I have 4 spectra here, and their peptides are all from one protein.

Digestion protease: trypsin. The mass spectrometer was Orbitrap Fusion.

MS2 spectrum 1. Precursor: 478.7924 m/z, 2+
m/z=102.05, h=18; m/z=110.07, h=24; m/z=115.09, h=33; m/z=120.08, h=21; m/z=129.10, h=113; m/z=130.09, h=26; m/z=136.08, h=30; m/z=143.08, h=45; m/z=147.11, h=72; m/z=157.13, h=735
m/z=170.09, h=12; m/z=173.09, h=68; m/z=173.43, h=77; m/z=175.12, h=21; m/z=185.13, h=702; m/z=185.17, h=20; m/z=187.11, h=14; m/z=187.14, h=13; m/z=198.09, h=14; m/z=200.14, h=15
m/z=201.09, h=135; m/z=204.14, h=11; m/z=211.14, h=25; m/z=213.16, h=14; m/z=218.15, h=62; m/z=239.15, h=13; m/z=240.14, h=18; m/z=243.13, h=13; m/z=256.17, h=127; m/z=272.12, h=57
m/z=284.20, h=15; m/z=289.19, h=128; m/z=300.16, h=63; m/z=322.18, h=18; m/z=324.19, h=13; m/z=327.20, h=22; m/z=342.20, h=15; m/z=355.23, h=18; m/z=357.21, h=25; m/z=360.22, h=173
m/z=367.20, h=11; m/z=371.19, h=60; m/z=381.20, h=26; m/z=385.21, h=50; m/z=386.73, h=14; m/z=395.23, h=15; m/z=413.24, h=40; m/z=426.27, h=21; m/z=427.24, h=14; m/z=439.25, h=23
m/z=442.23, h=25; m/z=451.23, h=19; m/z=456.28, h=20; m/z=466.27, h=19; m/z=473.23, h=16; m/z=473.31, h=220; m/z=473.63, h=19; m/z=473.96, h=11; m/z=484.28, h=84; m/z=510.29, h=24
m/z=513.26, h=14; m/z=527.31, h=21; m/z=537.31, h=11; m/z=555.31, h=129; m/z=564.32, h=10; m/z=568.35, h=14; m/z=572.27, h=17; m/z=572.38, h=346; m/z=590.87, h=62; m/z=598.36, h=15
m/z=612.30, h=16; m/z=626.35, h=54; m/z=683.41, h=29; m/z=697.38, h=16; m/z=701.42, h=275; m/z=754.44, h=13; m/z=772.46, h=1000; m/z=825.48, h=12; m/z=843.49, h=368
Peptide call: LAAEVLAAAK [high]
Assignments: y1 = 147.11, y2 = 218.15, y3 = 289.19, y4 = 360.22, y5 = 473.31, y6 = 572.38, y7 = 701.42, y8 = 772.46, y8^2 = 386.73, y9 = 843.49, b2 = 185.13, b3 = 256.17, b4 = 385.21, b5 = 484.28, y1-H2O = 129.10, y1-NH3 = 130.09, y2-H2O = 200.14, y5-NH3 = 456.28, y7-H2O = 683.41, y7-H2O^2 = 342.20, y8-H2O = 754.44, y9-H2O = 825.48, b4-H2O = 367.20, b5-H2O = 466.27, a2 = 157.13, a4 = 357.21, int(AA-CO) = 115.09, int(AA) = 143.08, int(AE-CO) = 173.09, int(VL-CO) = 185.17, int(AE) = 201.09, int(VL) = 213.16, int(AAE) = 272.12, int(VLA) = 284.20, int(AEV) = 300.16, int(LAAA) = 327.20, int(VLAA) = 355.23, int(AAEV) = 371.19, int(AEVL) = 413.24, imm(E) = 102.05

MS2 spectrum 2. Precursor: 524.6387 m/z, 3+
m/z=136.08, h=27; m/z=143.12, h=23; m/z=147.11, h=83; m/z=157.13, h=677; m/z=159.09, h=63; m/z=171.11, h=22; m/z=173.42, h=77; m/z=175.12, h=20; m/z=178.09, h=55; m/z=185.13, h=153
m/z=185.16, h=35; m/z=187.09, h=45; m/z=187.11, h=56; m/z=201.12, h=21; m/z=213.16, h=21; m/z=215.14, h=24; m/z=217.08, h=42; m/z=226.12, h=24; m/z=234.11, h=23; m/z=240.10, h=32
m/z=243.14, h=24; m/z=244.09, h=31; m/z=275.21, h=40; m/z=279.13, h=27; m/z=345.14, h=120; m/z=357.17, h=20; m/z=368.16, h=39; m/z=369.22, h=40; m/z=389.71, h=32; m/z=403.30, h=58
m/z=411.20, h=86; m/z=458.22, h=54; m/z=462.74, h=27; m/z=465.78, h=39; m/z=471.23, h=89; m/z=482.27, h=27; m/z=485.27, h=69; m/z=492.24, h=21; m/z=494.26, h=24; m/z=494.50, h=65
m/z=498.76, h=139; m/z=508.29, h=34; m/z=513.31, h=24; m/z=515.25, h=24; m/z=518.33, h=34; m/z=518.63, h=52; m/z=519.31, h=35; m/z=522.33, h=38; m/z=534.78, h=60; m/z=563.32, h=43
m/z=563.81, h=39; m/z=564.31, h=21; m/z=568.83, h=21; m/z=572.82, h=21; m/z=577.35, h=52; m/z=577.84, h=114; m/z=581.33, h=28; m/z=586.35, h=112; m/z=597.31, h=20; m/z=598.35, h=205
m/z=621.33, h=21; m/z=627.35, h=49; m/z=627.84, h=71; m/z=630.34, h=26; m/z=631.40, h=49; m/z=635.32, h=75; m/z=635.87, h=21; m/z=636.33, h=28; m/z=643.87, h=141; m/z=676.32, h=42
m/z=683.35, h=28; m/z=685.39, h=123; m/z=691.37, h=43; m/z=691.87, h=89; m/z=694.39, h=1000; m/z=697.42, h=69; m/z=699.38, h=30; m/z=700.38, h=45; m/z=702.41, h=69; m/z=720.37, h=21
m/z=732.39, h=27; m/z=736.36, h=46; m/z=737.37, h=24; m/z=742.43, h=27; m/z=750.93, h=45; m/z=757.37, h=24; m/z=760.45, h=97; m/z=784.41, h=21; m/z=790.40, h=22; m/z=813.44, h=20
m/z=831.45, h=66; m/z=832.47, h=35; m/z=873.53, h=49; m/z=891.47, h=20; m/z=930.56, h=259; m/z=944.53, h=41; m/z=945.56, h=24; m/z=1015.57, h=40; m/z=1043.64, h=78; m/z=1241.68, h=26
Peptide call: AITDQLGLEIDKKK [high]
Assignments: y1 = 147.11, y2 = 275.21, y3 = 403.30, y4 = 518.33, y6 = 760.45, y7 = 873.53, y8 = 930.56, y8^2 = 465.78, y9 = 1043.64, y10^2 = 586.35, y11^2 = 643.87, y12^2 = 694.39, y13^2 = 750.93, b2 = 185.13, y10-H2O^2 = 577.35, y10-NH3^2 = 577.84, y12-H2O^2 = 685.39, a2 = 157.13, precursor-H2O^3 = 518.63, int(LG-CO) = 143.12, int(LG) = 171.11, int(IT) = 215.14, int(TD) = 217.08, int(DQ) = 244.09, int(TDQ) = 345.14, int(DQL) = 357.17, int(ITDQ) = 458.22

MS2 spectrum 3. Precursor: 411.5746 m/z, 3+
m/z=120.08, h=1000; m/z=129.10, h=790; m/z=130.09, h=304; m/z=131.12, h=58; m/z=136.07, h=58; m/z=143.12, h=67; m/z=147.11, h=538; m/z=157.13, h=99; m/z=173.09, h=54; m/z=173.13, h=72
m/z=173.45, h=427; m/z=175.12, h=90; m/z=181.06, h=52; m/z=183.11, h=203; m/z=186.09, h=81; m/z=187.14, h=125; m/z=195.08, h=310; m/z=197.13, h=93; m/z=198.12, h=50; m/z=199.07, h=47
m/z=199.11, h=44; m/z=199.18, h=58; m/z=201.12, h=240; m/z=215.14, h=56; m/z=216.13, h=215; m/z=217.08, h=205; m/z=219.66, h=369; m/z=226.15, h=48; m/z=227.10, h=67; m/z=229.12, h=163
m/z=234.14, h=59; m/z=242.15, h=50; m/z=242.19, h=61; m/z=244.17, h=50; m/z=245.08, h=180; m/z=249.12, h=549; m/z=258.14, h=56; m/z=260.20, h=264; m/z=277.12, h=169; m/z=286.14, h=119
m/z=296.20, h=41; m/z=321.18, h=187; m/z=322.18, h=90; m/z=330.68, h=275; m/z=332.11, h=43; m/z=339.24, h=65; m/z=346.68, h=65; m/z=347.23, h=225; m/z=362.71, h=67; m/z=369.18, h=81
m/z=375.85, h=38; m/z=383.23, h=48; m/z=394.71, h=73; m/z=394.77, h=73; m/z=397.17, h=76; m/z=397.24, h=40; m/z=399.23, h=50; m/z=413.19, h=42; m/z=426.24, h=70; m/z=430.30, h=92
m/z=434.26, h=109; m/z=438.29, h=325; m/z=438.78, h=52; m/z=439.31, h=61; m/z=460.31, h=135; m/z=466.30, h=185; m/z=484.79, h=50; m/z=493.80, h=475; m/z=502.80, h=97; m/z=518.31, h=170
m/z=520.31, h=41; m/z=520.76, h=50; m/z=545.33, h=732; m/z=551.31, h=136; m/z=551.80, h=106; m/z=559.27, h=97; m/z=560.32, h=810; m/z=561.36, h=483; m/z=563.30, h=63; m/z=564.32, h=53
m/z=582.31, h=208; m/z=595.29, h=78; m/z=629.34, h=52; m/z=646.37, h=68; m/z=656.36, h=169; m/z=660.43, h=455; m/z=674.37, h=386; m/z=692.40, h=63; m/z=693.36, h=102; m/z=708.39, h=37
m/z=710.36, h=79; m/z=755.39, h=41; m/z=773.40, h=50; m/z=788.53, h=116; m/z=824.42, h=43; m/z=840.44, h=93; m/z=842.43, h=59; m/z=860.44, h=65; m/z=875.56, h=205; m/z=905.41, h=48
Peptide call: LDESKVTLSIK [high]
Assignments: y1 = 147.11, y2 = 260.20, y3 = 347.23, y4 = 460.31, y5 = 561.36, y6 = 660.43, y7 = 788.53, y7^2 = 394.77, y8 = 875.56, y9^2 = 502.80, y10^2 = 560.32, b2 = 229.12, b7 = 773.40, y1-H2O = 129.10, y1-NH3 = 130.09, y2-H2O = 242.19, y9-H2O^2 = 493.80, y10-H2O^2 = 551.31, y10-NH3^2 = 551.80, b7-H2O = 755.39, a2 = 201.12, int(DES) = 332.11

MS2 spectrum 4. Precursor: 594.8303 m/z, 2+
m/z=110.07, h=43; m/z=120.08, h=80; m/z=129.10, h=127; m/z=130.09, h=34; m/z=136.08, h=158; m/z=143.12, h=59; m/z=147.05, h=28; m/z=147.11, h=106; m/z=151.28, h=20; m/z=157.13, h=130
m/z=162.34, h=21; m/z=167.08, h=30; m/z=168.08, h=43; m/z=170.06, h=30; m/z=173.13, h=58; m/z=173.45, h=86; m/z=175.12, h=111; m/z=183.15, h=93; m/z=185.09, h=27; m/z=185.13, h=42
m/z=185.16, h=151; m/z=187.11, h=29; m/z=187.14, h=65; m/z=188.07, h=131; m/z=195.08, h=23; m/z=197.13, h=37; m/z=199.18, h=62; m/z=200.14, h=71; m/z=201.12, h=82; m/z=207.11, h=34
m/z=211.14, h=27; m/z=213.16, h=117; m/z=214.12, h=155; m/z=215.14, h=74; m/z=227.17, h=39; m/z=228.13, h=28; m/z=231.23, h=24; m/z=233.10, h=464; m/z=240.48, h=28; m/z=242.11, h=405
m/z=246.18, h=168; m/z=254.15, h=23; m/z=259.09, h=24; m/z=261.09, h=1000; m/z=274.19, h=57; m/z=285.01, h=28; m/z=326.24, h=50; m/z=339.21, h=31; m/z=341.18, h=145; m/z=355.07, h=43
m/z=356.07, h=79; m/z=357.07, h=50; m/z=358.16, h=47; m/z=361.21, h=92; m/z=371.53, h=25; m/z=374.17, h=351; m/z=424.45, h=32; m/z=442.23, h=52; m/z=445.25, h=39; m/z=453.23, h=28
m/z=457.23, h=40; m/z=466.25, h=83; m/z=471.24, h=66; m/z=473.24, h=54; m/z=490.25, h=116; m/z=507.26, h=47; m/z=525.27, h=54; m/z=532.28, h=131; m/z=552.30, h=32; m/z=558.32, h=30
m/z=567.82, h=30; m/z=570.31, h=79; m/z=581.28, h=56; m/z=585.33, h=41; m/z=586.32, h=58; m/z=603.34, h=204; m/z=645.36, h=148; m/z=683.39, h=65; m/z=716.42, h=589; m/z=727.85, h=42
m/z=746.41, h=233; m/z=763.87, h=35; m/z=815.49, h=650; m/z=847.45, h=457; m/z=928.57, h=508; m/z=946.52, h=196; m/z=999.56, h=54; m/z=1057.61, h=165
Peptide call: MEIVLLEDVK [high]
Assignments: y1 = 147.11, y2 = 246.18, y3 = 361.21, y4 = 490.25, y5 = 603.34, y6 = 716.42, y7 = 815.49, y8 = 928.57, y9 = 1057.61, b2 = 261.09, b3 = 374.17, b4 = 473.24, b5 = 586.32, y1-H2O = 129.10, y1-NH3 = 130.09, y5-H2O = 585.33, a2 = 233.10, a4 = 445.25, int(IV-CO) = 185.16, int(LL-CO) = 199.18, int(IV) = 213.16, int(LL) = 227.17, int(IVL) = 326.24, int(LED) = 358.16, int(LLED) = 471.24

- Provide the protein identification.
  Large ribosomal subunit protein bL9 (rplI, A0ABV1D5G8, Enterocloster hominis).

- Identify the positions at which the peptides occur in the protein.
  MEIVLLEDVK (1-10), LAAEVLAAAK (57-66), LDESKVTLSIK (72-82), AITDQLGLEIDKKK (101-114).

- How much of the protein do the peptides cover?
  The peptides cover 45 of the 148 residues, i.e. 30%.